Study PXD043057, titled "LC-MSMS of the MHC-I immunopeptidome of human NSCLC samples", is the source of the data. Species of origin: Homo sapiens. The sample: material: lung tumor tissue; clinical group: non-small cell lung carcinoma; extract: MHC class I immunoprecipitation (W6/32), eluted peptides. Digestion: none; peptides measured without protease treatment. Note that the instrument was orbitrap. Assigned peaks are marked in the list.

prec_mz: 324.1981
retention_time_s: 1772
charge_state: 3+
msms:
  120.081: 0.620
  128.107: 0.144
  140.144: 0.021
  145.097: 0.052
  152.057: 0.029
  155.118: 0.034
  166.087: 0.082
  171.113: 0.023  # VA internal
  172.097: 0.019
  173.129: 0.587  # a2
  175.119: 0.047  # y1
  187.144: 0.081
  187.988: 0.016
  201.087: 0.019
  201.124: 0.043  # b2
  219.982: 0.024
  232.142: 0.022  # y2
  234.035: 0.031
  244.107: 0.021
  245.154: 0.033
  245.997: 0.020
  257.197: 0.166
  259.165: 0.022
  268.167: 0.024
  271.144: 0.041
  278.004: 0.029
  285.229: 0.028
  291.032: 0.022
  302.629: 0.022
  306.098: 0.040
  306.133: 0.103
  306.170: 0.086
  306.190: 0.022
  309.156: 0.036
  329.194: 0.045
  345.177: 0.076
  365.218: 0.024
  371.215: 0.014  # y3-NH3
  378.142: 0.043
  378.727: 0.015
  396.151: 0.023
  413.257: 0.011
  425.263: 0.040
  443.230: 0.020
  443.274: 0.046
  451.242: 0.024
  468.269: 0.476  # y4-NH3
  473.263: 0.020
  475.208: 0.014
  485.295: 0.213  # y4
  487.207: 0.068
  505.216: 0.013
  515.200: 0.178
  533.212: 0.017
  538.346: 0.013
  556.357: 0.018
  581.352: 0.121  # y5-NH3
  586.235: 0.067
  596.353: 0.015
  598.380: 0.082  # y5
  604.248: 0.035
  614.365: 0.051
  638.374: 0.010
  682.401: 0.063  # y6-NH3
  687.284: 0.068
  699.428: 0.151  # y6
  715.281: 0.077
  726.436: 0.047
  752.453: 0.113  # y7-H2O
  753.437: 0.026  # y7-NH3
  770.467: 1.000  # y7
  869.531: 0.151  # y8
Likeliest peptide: TVATLPRGR [confident, 99%]
Matched intensity: 51%
Backbone bonds with an ion: 7 of 8
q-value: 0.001
Taxon: Homo sapiens
Neutral mass: 969.572 Da
Order taken from the database: P6-R7